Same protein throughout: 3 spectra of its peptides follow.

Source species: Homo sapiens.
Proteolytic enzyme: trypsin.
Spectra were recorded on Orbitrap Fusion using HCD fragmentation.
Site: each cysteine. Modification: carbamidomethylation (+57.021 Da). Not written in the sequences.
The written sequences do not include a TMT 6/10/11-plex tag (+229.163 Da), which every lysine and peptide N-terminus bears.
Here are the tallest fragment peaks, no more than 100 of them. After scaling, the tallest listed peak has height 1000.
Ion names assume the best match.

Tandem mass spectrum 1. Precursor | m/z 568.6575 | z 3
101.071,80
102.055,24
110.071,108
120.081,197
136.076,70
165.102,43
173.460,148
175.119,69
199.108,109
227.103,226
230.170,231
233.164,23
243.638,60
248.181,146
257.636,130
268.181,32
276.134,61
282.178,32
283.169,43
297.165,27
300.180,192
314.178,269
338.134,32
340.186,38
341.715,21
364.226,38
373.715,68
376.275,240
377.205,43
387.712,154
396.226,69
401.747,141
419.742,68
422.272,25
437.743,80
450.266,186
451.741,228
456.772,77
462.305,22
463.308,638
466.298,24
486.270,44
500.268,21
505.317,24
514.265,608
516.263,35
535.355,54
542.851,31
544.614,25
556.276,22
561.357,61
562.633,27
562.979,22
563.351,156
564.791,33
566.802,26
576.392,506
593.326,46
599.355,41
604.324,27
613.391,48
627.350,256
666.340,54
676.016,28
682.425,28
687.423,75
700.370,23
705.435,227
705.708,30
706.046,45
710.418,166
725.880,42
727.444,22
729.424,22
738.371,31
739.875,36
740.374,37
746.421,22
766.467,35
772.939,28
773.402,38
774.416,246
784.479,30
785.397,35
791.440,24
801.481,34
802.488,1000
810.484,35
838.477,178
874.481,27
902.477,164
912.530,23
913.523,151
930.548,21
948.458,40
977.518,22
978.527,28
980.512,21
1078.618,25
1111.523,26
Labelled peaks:
m/z 802.488: y5
m/z 463.308: y2
m/z 514.265: b2
m/z 576.392: y3
m/z 314.178: b3^2
m/z 627.350: b3
m/z 774.416: b4
m/z 376.275: y1
m/z 230.170: whole tag
m/z 451.741: b5^2
m/z 705.435: y4
m/z 227.103: int PE
m/z 120.081: Imm-F
m/z 450.266: b2-CH4SO
m/z 838.477: b5-CH4SO
m/z 710.418: b4-CH4SO
m/z 902.477: b5
m/z 563.351: b3-CH4SO
m/z 387.712: b4^2
m/z 913.523: y6-NH3
m/z 401.747: y5^2
m/z 257.636: b2^2
m/z 199.108: int PE-CO
m/z 110.071: Imm-H
m/z 101.071: Imm-Q
m/z 456.772: y6-H2O^2
m/z 687.423: y4-H2O
m/z 276.134: int FQ
m/z 486.270: a2
m/z 377.205: b1
m/z 599.355: a3
m/z 340.186: int PEI
m/z 564.791: b7^2
m/z 784.479: y5-H2O
m/z 874.481: a5
m/z 102.055: Imm-E
m/z 912.530: y6-H2O
m/z 562.979: precursor-NH3^3
m/z 746.421: a4
m/z 556.276: b7-NH3^2
m/z 500.268: b6^2
m/z 930.548: y6
Leading candidate: M[Oxidation]HIFQPEISK
Confidence: very high, 99%
Not ruled out: n/a

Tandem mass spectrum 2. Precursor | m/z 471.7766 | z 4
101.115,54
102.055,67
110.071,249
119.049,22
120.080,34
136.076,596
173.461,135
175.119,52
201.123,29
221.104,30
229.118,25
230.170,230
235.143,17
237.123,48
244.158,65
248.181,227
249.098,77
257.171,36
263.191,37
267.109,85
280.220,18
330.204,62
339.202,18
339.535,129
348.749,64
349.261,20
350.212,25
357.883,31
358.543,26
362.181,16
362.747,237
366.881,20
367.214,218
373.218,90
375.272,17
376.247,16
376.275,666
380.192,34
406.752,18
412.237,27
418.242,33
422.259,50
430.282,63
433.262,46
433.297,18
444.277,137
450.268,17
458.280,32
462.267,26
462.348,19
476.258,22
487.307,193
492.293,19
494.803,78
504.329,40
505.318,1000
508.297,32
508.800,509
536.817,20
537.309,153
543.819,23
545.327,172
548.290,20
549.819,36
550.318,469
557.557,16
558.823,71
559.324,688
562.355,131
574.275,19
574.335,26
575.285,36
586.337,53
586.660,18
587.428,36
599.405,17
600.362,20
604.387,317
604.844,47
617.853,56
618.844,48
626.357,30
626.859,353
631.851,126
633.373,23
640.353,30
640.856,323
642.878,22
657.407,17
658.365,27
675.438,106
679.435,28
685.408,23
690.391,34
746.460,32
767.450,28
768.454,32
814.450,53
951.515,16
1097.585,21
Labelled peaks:
m/z 505.318: y2
m/z 559.324: b5^2
m/z 376.275: y1
m/z 136.076: Imm-Y
m/z 508.800: b4^2
m/z 550.318: b5-H2O^2
m/z 640.856: b6^2
m/z 604.387: y3
m/z 110.071: Imm-H
m/z 362.747: b2^2
m/z 230.170: whole tag
m/z 487.307: y2-H2O
m/z 444.277: b3^2
m/z 339.535: b4^3
m/z 631.851: b6-H2O^2
m/z 373.218: b5^3
m/z 102.055: Imm-E
m/z 244.158: y2-H2O^2
m/z 587.428: b1
m/z 690.391: b7^2
m/z 201.123: int VE-CO
m/z 767.450: y4
m/z 229.118: int VE
Leading candidate: KHYETYVEK
Confidence: very high, 99%
Not ruled out: n/a

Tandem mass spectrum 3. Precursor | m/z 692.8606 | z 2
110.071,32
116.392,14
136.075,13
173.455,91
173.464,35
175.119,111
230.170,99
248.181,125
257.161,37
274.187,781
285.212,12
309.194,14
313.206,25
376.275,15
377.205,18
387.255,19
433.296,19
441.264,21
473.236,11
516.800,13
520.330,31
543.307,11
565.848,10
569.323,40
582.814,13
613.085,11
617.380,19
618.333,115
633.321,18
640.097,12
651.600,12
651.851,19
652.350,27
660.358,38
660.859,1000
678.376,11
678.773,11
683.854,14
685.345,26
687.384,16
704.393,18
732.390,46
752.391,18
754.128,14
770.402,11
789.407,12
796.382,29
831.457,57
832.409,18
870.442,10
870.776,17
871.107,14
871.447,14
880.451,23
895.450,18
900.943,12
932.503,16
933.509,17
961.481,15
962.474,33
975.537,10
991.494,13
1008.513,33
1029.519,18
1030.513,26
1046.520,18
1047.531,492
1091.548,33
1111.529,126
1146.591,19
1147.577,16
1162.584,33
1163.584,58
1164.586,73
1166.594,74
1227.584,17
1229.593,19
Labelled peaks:
m/z 660.859: precursor-CH4SO^2
m/z 274.187: y2
m/z 1047.531: b7-CH4SO
m/z 1111.529: b7
m/z 175.119: y1
m/z 230.170: whole tag
m/z 831.457: b5-CH4SO
m/z 732.390: b4-CH4SO
m/z 569.323: b3-CH4SO
m/z 257.161: y2-NH3
m/z 1008.513: y8
m/z 796.382: b4
m/z 880.451: y7
m/z 441.264: b2-CH4SO
m/z 1146.591: b8-CH4SO
m/z 752.391: y6
m/z 895.450: b5
m/z 633.321: b3
m/z 377.205: b1
m/z 933.509: b6-CH4SO M+1
m/z 932.503: b6-CH4SO
m/z 683.854: precursor-H2O^2
m/z 991.494: y8-NH3
m/z 136.075: Imm-Y
m/z 473.236: y4-NH3
Leading candidate: M[Oxidation]QQYVTDVR
Confidence: very high, 99%
Not ruled out: n/a

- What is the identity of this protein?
  Dynein axonemal heavy chain 12 (DNAH12, Q6ZR08).